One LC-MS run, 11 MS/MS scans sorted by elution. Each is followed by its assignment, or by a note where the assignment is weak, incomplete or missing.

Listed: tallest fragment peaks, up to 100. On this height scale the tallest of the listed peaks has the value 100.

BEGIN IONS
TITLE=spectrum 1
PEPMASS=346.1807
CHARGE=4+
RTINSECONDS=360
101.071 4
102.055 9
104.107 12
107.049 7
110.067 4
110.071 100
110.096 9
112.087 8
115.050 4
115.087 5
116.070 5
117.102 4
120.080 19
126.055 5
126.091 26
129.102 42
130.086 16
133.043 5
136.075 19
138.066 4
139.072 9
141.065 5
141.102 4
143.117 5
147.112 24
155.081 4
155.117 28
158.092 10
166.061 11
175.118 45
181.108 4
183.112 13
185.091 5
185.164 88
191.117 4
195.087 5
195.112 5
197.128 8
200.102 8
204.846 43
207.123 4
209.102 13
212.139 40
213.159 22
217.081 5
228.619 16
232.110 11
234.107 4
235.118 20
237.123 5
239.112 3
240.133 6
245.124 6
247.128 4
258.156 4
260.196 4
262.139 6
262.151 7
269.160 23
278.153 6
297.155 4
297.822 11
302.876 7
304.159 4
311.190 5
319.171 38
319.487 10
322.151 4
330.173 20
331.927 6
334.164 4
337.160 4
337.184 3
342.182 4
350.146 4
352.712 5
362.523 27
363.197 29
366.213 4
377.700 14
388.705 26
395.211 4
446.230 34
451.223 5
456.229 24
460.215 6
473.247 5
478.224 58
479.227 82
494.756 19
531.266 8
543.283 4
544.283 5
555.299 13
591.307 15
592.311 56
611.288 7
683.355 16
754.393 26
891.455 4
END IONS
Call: GGS(-18.01)LPPHAQVHGSR [highly likely]
Calculated mass: 1380.7011 Da | Matched intensity: 37% | Cleavages seen: 12 of 13 | Species: Mus musculus
Assigned peaks:
101.071 → immonium Q
110.071 → immonium H
112.087 → immonium R-NH3
115.050 → b2
158.092 → y1-NH3
166.061 → b3-H2O
175.118 → y1
228.619 → y4 2+
240.133 → int(GS(-18.01)L)
245.124 → y2-NH3
262.151 → y2
269.160 → a4
278.153 → y5 2+
297.155 → b4
297.822 → y8 3+
319.171 → y3
330.173 → y9 3+
331.927 → y13 4+
337.160 → int(HAQ)
337.184 → int(GS(-18.01)LP)
342.182 → y6 2+
362.523 → y10 3+
377.700 → y7 2+
446.230 → y8 2+
456.229 → y4
473.247 → b6-H2O
494.756 → y9 2+
531.266 → int(PPHAQ)
543.283 → y10 2+
555.299 → y5
591.307 → y11-NH3 2+
683.355 → y6
754.393 → y7
891.455 → y8

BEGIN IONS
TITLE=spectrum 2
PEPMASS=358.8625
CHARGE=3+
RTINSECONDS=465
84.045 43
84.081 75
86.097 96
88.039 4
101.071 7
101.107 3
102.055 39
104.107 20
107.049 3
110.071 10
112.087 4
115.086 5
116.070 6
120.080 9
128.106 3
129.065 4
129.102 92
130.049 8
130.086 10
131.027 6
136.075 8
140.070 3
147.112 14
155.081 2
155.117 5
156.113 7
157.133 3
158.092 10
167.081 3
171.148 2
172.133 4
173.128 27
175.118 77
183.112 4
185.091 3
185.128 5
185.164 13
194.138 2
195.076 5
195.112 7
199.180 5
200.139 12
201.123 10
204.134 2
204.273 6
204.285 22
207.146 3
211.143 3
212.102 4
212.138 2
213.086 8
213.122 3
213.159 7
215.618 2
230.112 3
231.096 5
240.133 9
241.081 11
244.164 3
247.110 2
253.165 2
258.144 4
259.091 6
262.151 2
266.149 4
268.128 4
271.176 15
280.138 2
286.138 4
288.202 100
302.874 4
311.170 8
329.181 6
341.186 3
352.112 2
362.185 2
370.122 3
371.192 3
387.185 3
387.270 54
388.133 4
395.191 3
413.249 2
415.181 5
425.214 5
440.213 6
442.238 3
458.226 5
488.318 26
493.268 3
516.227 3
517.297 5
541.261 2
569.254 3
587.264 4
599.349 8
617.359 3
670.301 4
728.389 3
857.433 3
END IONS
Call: AKEQ(+0.98)ETVLR [almost certain]
Calculated mass: 1073.5717 Da | Matched intensity: 66% | Cleavages seen: 7 of 8 | Species: Mus musculus
Assigned peaks:
84.045 → immonium E-H2O
84.081 → immonium K-NH3
86.097 → immonium L/I
101.107 → immonium K
102.055 → immonium E
112.087 → immonium R-NH3
158.092 → y1-NH3
173.128 → int(TV-CO)
175.118 → y1
183.112 → b2-NH3
185.164 → int(VL-CO)
194.138 → y3 2+
200.139 → b2
201.123 → int(TV)
213.086 → int(ET-H2O)
213.159 → int(VL)
231.096 → int(ET)
240.133 → int(KE-H2O)
241.081 → int(EQ(+0.98)-H2O)
258.144 → int(KE)
259.091 → int(EQ(+0.98))
271.176 → y2-NH3
288.202 → y2
311.170 → b3-H2O
329.181 → b3
370.122 → int(EQ(+0.98)E-H2O)
387.185 → int(KEQ(+0.98))
387.270 → y3
388.133 → int(EQ(+0.98)E)
440.213 → b4-H2O
458.226 → b4
488.318 → y4
493.268 → y8-H2O 2+
516.227 → int(KEQ(+0.98)E)
569.254 → b5-H2O
587.264 → b5
599.349 → y5-H2O
617.359 → y5
670.301 → b6-H2O
728.389 → y6-H2O
857.433 → y7-H2O

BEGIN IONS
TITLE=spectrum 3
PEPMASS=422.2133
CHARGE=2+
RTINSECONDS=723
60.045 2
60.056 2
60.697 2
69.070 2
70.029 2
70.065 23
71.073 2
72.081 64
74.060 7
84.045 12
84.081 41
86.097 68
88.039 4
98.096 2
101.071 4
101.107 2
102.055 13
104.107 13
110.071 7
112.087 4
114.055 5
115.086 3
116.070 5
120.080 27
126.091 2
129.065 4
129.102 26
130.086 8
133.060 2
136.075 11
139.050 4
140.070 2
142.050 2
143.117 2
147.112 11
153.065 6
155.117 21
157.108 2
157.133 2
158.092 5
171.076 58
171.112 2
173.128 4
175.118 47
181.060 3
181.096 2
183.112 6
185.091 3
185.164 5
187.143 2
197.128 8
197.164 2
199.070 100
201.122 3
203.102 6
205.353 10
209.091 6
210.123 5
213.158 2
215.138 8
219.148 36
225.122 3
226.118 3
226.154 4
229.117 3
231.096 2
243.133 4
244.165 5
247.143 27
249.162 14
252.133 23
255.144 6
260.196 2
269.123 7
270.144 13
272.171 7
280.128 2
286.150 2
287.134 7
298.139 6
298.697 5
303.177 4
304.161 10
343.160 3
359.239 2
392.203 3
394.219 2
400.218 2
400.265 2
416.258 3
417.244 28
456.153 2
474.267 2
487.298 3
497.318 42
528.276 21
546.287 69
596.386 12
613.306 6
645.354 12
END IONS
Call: (+26.02)-DGVEIER [more likely than not]
Assigned peaks:
72.081 → immonium V
84.045 → immonium E-H2O
86.097 → immonium L/I
88.039 → immonium D
102.055 → immonium E
112.087 → immonium R-NH3
114.055 → a1
142.050 → b1
157.108 → y1-H2O
158.092 → y1-NH3
171.076 → a2
175.118 → y1
181.060 → b2-H2O
199.070 → b2
201.122 → int(VE-CO)
215.138 → int(EI-CO)
225.122 → int(EI-H2O)
229.117 → int(VE)
243.133 → int(EI)
270.144 → a3
280.128 → b3-H2O
286.150 → y2-H2O
287.134 → y2-NH3
298.139 → b3
304.161 → y2
400.218 → y3-NH3
417.244 → y3
528.276 → y4-H2O
546.287 → y4
645.354 → y5

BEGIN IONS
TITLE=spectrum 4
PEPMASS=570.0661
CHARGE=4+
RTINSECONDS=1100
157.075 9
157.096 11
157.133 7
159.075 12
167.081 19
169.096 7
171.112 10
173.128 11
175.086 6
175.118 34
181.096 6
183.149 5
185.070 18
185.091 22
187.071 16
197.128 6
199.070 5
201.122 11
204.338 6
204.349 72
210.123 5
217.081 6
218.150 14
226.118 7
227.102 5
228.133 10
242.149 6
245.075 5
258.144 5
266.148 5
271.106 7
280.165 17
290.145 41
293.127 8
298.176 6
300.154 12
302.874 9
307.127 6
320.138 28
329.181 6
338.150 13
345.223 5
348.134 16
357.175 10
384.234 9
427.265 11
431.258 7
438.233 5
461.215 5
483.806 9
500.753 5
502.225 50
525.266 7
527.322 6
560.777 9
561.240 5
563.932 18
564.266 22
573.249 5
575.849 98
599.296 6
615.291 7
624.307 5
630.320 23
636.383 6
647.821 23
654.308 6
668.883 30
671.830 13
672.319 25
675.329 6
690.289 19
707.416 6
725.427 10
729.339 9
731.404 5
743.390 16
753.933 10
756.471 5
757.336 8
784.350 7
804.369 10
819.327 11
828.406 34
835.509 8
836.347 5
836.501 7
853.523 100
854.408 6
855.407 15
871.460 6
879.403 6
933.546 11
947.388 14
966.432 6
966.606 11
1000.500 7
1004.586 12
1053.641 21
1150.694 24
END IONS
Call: VKAEN(+0.98)EVGIGEPSLPSRPVVAK [highly likely]
Calculated mass: 2276.2376 Da | Matched intensity: 38% | Cleavages seen: 10 of 21 | Species: Mus musculus
Assigned peaks:
201.122 → y2-NH3
218.150 → y2
228.133 → int(GIG)
280.165 → int(PSL-H2O)
298.176 → int(PSL)
300.154 → int(IGE)
329.181 → int(KAE)
357.175 → int(GIGE)
384.234 → y11 3+
427.265 → y8 2+
483.806 → y9 2+
525.266 → b5-H2O
527.322 → y10 2+
575.849 → y11 2+
636.383 → int(PSRPVV)
654.308 → b6-H2O
668.883 → y13 2+
672.319 → b6
725.427 → y14 2+
753.933 → y15 2+
756.471 → y7
828.406 → b8
835.509 → y8-H2O
836.501 → y8-NH3
853.523 → y8
966.606 → y9
1053.641 → y10
1150.694 → y11

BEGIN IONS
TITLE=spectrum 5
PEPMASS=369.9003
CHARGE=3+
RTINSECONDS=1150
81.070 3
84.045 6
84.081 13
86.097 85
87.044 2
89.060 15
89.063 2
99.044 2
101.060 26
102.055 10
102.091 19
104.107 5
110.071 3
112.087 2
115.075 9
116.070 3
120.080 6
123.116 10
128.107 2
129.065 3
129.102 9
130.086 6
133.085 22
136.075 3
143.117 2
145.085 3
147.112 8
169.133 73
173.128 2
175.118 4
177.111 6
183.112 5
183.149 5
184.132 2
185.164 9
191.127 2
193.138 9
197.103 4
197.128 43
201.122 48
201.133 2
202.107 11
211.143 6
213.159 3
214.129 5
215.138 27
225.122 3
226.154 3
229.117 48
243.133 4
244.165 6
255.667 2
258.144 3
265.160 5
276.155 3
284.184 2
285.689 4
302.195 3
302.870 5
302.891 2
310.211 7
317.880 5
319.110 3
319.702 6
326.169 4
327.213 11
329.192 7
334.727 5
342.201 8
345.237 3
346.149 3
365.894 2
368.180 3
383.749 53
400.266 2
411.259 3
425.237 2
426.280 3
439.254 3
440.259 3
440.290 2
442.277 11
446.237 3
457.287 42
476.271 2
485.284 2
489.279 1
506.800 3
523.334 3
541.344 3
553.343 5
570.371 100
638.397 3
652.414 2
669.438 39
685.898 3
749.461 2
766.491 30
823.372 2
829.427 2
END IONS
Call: VEIPVLGRPK [almost certain]
Calculated mass: 1106.6812 Da | Matched intensity: 72% | Cleavages seen: 8 of 9 | Species: Mus musculus
Assigned peaks:
84.045 → immonium E-H2O
84.081 → immonium K-NH3
86.097 → immonium L/I
102.055 → immonium E
112.087 → immonium R-NH3
129.102 → y1-H2O
130.086 → y1-NH3
147.112 → y1
169.133 → int(PV-CO)
183.149 → int(IP-CO)
185.164 → int(VL-CO)
197.128 → int(PV)
201.122 → a2
211.143 → int(IP)
213.159 → int(VL)
214.129 → int(GR)
215.138 → int(EI-CO)
225.122 → int(EI-H2O)
226.154 → y2-H2O
229.117 → b2
243.133 → int(EI)
244.165 → y2
285.689 → y5 2+
310.211 → int(IPV)
327.213 → int(LGR)
342.201 → b3
383.749 → y7 2+
400.266 → y3
411.259 → a4
426.280 → int(VLGR)
439.254 → b4
440.259 → y4-NH3
440.290 → y8 2+
457.287 → y4
523.334 → int(PVLGR)
553.343 → y5-NH3
570.371 → y5
652.414 → y6-NH3
669.438 → y6
749.461 → y7-NH3
766.491 → y7

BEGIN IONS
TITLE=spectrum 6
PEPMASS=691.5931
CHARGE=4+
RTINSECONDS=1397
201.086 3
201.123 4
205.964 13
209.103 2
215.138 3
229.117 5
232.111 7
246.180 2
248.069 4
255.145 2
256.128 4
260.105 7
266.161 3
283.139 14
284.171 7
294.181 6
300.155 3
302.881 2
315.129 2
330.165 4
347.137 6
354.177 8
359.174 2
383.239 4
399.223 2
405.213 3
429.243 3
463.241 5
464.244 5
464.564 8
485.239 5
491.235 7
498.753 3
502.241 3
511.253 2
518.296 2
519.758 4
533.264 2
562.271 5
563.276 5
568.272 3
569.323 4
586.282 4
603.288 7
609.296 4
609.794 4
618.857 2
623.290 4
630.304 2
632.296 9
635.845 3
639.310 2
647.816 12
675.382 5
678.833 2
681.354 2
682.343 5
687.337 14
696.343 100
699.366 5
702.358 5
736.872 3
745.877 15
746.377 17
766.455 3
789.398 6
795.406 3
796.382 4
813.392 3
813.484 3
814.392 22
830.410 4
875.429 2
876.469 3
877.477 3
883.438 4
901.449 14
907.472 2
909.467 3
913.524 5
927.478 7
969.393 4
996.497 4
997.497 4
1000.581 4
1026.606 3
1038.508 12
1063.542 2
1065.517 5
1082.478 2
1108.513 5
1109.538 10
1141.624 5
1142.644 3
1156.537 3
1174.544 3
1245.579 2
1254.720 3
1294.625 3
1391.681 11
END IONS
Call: VAEGQTLDLSC(+57.02)VVPGQAHAQVTW(+31.99)HK [highly likely]
Calculated mass: 2762.3446 Da | Matched intensity: 72% | Cleavages seen: 19 of 24 | Species: Mus musculus
Assigned peaks:
201.086 → int(AE)
201.123 → int(LS)
209.103 → int(AH)
215.138 → int(TL)
229.117 → int(LD)
232.111 → int(C(+57.02)V-CO)
248.069 → int(SC(+57.02))
260.105 → int(C(+57.02)V)
266.161 → y2-H2O
283.139 → int(PGQ)
284.171 → y2
300.155 → b3
315.129 → int(EGQ)
330.165 → int(TLD)
347.137 → int(SC(+57.02)V)
354.177 → int(PGQA)
359.174 → int(C(+57.02)VV)
464.564 → y12 3+
485.239 → b5
491.235 → int(PGQAH)
502.241 → y3
519.758 → y8 2+
562.271 → int(PGQAHA)
568.272 → b6-H2O
586.282 → b6
603.288 → y4
647.816 → y11 2+
681.354 → b7-H2O
682.343 → b7-NH3
687.337 → precursor-NH3 4+
696.343 → y12 2+
699.366 → b7
702.358 → y5
736.872 → y13-H2O 2+
745.877 → y13 2+
746.377 → y13 2+ isotope
795.406 → y14 2+
796.382 → b8-H2O
813.392 → y6-NH3
814.392 → b8
830.410 → y6
875.429 → y15 2+
883.438 → y7-H2O
901.449 → y7
909.467 → b9-H2O
927.478 → b9
996.497 → b10-H2O
997.497 → b10-H2O isotope
1038.508 → y8
1109.538 → y9
1156.537 → b11-H2O
1174.544 → b11
1294.625 → y11
1391.681 → y12

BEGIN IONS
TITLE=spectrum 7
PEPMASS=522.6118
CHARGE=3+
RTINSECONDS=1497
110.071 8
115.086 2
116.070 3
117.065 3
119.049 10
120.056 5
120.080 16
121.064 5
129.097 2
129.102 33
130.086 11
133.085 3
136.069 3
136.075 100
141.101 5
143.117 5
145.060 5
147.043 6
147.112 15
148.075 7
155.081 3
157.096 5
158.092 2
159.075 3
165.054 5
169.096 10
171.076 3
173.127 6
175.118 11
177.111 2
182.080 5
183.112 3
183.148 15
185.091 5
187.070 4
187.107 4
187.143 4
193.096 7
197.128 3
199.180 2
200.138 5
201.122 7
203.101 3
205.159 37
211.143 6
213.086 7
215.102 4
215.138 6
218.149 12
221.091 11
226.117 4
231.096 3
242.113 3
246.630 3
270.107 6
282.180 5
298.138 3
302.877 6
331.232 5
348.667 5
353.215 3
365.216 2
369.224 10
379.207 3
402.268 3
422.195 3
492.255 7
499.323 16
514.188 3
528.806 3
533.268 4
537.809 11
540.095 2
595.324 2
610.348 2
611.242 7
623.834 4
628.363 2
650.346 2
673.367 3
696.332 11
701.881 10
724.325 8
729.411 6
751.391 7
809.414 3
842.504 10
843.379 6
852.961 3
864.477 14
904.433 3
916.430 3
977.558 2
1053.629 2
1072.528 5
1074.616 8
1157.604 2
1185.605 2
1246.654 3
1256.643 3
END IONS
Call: none found

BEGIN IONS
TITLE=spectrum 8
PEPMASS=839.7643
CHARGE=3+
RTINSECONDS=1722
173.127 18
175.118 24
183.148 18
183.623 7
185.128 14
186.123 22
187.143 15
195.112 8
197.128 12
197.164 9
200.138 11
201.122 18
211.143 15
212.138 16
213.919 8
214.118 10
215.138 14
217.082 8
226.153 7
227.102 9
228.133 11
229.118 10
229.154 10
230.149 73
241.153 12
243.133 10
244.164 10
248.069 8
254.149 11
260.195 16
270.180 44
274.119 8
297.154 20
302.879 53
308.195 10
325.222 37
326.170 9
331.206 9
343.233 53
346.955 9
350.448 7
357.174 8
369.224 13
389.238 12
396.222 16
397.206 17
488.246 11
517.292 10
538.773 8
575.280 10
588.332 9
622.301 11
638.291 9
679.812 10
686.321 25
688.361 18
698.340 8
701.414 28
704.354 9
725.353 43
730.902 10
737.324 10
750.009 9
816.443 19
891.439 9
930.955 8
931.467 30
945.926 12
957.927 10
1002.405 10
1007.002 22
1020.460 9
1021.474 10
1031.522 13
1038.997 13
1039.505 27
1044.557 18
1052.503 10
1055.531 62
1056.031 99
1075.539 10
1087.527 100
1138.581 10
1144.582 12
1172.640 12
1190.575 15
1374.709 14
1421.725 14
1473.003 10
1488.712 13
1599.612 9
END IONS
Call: TKLPPM(+15.99)SEELSDKIDDLAQEIK selected as M+1 [highly likely]; else TKLPP(+15.99)MSEELSDKIDDLAQEIK selected as M+1 [less likely]
Calculated mass: 2515.2727 Da | Matched intensity: 45% | Cleavages seen: 13 of 21 | Species: Mus musculus
Assigned peaks (best match):
212.138 → b2-H2O
230.149 → b2
260.195 → y2
308.195 → int(LPP)
325.222 → b3-H2O
343.233 → b3
389.238 → y3
517.292 → y4
588.332 → y5
701.414 → y6
725.353 → y19 3+
816.443 → y7
931.467 → y8
1007.002 → y18-CH4SO 2+
1038.997 → y18 2+
1039.505 → y18 2+ isotope
1044.557 → y9
1055.531 → b19-H2O 2+
1056.031 → b19-H2O 2+ isotope
1087.527 → y19 2+
1172.640 → y10
1374.709 → y12

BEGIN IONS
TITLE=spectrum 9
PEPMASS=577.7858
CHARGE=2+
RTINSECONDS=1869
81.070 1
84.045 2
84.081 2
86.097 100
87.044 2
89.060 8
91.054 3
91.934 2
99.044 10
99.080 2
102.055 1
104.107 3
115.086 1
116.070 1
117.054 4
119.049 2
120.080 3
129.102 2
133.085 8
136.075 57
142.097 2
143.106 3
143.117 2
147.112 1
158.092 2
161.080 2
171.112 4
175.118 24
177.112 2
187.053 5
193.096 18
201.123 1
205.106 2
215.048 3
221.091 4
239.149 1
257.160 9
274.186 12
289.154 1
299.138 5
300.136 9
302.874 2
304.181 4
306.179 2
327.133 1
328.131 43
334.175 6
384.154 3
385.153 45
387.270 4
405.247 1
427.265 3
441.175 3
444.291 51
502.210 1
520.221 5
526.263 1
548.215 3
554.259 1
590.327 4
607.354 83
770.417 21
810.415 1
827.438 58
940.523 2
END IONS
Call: C(+39.99)ALGYYGIVR [more likely than not]
Assigned peaks:
86.097 → immonium L/I
136.075 → immonium Y
143.117 → int(LG-CO)
158.092 → y1-NH3
171.112 → int(LG)
175.118 → y1
187.053 → a2
193.096 → int(GY-CO)
215.048 → b2
221.091 → int(GY)
257.160 → y2-NH3
274.186 → y2
299.138 → int(YY-CO)
300.136 → a3
304.181 → y5 2+
327.133 → int(YY)
328.131 → b3
334.175 → int(LGY)
384.154 → int(GYY)
385.153 → b4
387.270 → y3
427.265 → y4-NH3
441.175 → int(GYYG)
444.291 → y4
520.221 → a5
548.215 → b5
590.327 → y5-NH3
607.354 → y5
770.417 → y6
810.415 → y7-NH3
827.438 → y7
940.523 → y8

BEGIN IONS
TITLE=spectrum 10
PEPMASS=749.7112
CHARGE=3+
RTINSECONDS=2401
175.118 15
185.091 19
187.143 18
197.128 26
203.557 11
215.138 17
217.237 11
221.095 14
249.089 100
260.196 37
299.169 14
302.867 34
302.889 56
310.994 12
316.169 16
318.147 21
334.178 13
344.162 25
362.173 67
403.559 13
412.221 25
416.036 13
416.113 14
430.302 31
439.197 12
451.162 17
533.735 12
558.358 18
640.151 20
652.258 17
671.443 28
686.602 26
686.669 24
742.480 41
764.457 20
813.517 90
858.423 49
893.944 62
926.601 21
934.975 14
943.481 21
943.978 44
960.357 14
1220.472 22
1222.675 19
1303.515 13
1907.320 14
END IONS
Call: M(+15.99)TLVASEDYGDTLAAIQGLLK, carrying a sodium ion in place of a proton (+21.982 Da) at an undetermined site [highly likely]
Species: Mus musculus
Assigned peaks:
185.091 → b2-CH4SO
187.143 → y3 2+
197.128 → int(TL-H2O)
215.138 → int(TL)
221.095 → a2
249.089 → b2
260.196 → y2
299.169 → int(IQG)
334.178 → a3
344.162 → b3-H2O
362.173 → b3
430.302 → y4
558.358 → y5
671.443 → y6
742.480 → y7
813.517 → y8
858.423 → y16 2+
893.944 → y17 2+
926.601 → y9
943.481 → y18 2+
943.978 → y18 2+ isotope
1220.472 → b11
1303.515 → b12-H2O

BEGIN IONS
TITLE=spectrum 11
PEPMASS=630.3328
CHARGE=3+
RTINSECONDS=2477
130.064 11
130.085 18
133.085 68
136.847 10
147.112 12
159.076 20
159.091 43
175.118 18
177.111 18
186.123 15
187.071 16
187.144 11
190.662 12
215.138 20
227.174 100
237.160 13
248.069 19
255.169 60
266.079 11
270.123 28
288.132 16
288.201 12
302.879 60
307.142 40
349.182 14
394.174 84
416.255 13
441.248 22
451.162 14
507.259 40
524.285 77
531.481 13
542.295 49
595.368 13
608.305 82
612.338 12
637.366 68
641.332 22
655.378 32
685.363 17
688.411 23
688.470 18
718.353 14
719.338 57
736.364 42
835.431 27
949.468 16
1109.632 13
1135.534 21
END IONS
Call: (+42.01)-LVWTLVDANVQTLSC(+57.02)K [highly likely]
Calculated mass: 1887.9764 Da | Matched intensity: 72% | Cleavages seen: 13 of 15 | Species: Mus musculus
Assigned peaks:
130.085 → y1-NH3
147.112 → y1
159.076 → int(DA-CO)
159.091 → immonium W
187.071 → int(DA)
187.144 → int(TL-CO)
215.138 → int(TL)
227.174 → a2
237.160 → b2-H2O
248.069 → int(SC(+57.02))
255.169 → b2
270.123 → int(WT-H2O)
288.132 → int(WT)
307.142 → y2
394.174 → y3
441.248 → b3
507.259 → y4
524.285 → b4-H2O
542.295 → b4
608.305 → y5
637.366 → b5-H2O
655.378 → b5
718.353 → y6-H2O
719.338 → y6-NH3
736.364 → y6
835.431 → y7
949.468 → y8
1135.534 → y10

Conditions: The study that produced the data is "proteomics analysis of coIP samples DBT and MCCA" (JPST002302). Species sampled: Mus musculus. Sample details: genotype: wild type; treatment: anti-MCCA antibody pull-down. Peptides were produced with trypsin as the protease. The mass spectrometer used was Q Exactive, with HCD as the fragmentation method.